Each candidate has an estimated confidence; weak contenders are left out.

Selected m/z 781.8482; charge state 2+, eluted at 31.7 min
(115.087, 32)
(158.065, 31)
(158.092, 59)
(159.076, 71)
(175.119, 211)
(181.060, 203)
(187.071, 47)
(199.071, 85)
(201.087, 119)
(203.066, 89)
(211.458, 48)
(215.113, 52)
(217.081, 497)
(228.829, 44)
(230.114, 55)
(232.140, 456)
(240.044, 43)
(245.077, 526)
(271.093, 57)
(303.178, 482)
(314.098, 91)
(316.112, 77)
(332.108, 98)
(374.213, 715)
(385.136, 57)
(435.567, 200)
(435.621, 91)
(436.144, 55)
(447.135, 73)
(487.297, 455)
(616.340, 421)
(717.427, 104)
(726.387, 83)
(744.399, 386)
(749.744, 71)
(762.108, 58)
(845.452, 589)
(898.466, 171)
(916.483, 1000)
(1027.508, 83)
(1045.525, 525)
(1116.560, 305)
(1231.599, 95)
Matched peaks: y(1)-NH3 158.09, int. DA-CO 159.08, y(1) 175.12, int. DA 187.07, int. AE 201.09, int. SD 203.07, y(2)-NH3 215.11, a(2) 217.08, int. TQ 230.11, y(2) 232.14, b(2) 245.08, y(3) 303.18, b(3)-H2O 314.10, int. DAE 316.11, b(3) 332.11, y(4) 374.21, b(4) 447.14, y(5) 487.30, y(6) 616.34, y(7)-H2O 726.39, y(7) 744.40, y(8) 845.45, y(9)-H2O 898.47, y(9) 916.48, y(10)-H2O 1027.51, y(10) 1045.53, y(11) 1116.56, y(12) 1231.60
Putative peptide: DESDAEATQELAAGR (confidence 0.99)
Modified residues: none
Chemical formula: C61H99N19O29
Mass error: -2.4 ppm
Explained intensity: 87%
Source protein: Ectonucleoside triphosphate diphosphohydrolase 7 (ENTPD7, Q9NQZ7)
Location: 236-250
Taxon: Homo sapiens
Measured neutral mass: 1561.682 Da

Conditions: Biological source: Homo sapiens. Method used for fragmentation: HCD.